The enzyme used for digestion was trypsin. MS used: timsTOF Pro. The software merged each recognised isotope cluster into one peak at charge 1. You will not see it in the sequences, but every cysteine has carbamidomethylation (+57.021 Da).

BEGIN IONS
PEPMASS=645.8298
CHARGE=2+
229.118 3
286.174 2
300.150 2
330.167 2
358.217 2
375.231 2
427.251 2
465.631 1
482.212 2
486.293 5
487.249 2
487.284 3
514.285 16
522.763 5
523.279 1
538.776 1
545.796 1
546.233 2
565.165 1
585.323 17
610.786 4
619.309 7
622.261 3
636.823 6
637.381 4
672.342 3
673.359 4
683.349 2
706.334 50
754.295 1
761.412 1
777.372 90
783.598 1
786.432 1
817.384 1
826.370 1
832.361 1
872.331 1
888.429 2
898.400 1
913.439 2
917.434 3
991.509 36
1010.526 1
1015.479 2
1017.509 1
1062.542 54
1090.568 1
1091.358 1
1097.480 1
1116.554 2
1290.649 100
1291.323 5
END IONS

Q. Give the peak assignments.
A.
y3: 375.231
y5: 619.309
y6: 706.334
y7: 777.372
y8: 991.509
y9: 1062.542
b2: 229.118
b3: 300.150
b4: 514.285
b5: 585.323
b9: 1015.479
b10: 1116.554
y4-NH3: 487.249
y9-H2O++: 522.763
b8-H2O: 898.400
a4: 486.293
precursor-H2O++: 636.823
precursor: 1290.649
internal-AK(+86.04): 286.174
internal-EVT: 330.167

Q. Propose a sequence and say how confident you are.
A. DIAK(+86.04)ASDEVTR - good